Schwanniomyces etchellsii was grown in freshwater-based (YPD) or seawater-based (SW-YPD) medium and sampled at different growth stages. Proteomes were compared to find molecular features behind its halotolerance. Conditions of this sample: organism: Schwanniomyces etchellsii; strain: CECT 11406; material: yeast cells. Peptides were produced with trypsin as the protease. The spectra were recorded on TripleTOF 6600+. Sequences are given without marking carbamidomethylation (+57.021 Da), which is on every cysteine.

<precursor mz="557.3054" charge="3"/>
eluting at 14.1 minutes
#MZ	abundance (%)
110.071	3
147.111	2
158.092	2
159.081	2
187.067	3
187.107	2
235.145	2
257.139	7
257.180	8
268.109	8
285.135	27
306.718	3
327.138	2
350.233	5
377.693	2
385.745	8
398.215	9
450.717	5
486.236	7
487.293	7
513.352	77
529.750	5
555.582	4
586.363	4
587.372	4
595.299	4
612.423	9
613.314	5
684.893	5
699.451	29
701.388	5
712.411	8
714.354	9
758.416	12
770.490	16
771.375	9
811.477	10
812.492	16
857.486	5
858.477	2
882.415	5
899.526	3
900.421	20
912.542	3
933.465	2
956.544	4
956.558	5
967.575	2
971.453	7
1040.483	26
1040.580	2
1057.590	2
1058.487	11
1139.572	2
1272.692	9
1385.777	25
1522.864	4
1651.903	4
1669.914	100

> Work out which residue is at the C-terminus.
The residue is lysine (K).

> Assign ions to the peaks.
147.111 [y1]; 513.352 [y4]; 257.180 [y4²⁺]; 612.423 [y5]; 306.718 [y5²⁺]; 699.451 [y6]; 350.233 [y6²⁺]; 770.490 [y7]; 385.745 [y7²⁺]; 899.526 [y8]; 956.558 [y9]; 1057.590 [y10]; 1272.692 [y12]; 1385.777 [y13]; 285.135 [b2]; 398.215 [b3]; 613.314 [b5]; 714.354 [b6]; 771.375 [b7]; 900.421 [b8]; 450.717 [b8²⁺]; 971.453 [b9]; 486.236 [b9²⁺]; 1058.487 [b10]; 529.750 [b10²⁺]; 1040.580 [y10-NH3]; 595.299 [b5-H2O]; 882.415 [b8-H2O]; 1040.483 [b10-H2O]; 257.139 [a2]; 1669.914 [precursor]; 187.107 [internal SV]; 110.071 [H immonium]

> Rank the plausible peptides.
FHLSQTGEASVPLRK (very high)

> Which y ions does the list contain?
y1, y4, y5, y6, y7, y8, y9, y10, y12 and y13.

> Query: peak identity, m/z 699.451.
The ion y6 gives the peak at m/z 699.451; it corresponds to the last 6 residues (SVPLRK), charge 1+.